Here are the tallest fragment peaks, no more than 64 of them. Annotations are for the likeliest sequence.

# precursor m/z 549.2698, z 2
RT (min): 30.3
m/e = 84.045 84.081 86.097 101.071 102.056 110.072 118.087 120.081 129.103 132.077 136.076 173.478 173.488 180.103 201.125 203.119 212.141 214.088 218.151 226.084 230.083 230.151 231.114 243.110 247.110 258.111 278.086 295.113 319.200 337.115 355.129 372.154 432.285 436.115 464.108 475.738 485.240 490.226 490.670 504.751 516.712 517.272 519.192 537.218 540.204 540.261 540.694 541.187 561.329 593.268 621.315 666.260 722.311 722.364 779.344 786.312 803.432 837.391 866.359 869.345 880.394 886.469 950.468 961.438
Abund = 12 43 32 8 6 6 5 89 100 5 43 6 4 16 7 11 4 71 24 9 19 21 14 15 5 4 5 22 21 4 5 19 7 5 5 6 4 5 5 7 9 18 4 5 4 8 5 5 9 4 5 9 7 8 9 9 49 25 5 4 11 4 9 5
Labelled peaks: 218.151 -> y2+ +KA; 319.200 -> y3+ +T; 432.285 -> y4+ +I; 561.329 -> y5+ +E; 803.432 -> y7+ +NQ; 950.468 -> y8+ +M[+15.9949]; 475.738 -> y8++; 295.113 -> b2+ +FM[+15.9949]; 537.218 -> b4+ +NQ; 666.260 -> b5+ +E; 779.344 -> b6+ +I; 880.394 -> b7+ +T; 504.751 -> b8++ +K; 201.125 -> y2-NH3+; 886.469 -> y8-CH4SO+; 231.114 -> b2-CH4SO+; 517.272 -> prec-CH4SO++; 372.154 -> int(NQE); 485.240 -> int(NQEI); 519.192 -> int(M[+15.9949]NQE); 84.045 -> E-H2O immonium; 84.081 -> K-NH3 immonium; 86.097 -> L/I immonium; 101.071 -> Q immonium; 102.056 -> E immonium; 120.081 -> F immonium
First choice: FM[+15.9949]NQEITKA
Confidence: 99%
Molecular formula: C47H76N12O16S | Theoretical neutral mass: 1096.5223 Da | Error: +2.5 ppm

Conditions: The biological material was derived from Homo sapiens. Sample conditions: run type: fraction series; strain: SK-N-MC expressing HLA-A*02:01; material: cells; health: Ewing sarcoma; treatment: interferon gamma; dose: 100 IU/mL; time: 24 h; extract: HLA class I peptides (bb7.2 immunoprecipitation); fraction: 4. Sample preparation did not include digestion with a protease. Fragmentation: HCD; instrument: Orbitrap Fusion.